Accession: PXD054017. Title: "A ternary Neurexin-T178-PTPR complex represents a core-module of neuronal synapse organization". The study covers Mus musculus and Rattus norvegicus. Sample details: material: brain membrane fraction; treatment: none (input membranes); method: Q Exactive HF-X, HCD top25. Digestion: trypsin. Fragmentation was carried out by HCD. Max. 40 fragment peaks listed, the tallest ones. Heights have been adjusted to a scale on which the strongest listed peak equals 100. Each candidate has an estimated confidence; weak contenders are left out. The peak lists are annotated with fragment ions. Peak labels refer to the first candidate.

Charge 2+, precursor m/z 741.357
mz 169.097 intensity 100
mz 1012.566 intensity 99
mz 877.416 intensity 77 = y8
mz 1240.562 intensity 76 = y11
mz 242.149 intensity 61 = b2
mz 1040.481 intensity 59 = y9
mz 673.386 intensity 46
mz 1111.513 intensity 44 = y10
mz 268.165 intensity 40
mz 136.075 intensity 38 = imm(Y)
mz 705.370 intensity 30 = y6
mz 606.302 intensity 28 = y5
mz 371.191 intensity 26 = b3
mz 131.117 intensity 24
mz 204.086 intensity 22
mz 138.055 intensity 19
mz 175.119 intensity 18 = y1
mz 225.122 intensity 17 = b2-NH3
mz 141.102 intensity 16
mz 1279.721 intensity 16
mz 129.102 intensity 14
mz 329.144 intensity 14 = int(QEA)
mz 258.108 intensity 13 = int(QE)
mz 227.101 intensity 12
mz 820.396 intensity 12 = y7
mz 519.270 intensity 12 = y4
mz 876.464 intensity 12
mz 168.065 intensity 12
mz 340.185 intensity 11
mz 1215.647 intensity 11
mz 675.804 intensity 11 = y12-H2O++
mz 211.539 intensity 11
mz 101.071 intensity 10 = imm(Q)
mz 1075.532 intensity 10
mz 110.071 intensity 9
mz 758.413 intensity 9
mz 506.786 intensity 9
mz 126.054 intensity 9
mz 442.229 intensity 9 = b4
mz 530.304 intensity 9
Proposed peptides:
  IQEAYGDVSGLC(+71.04)R | 0.70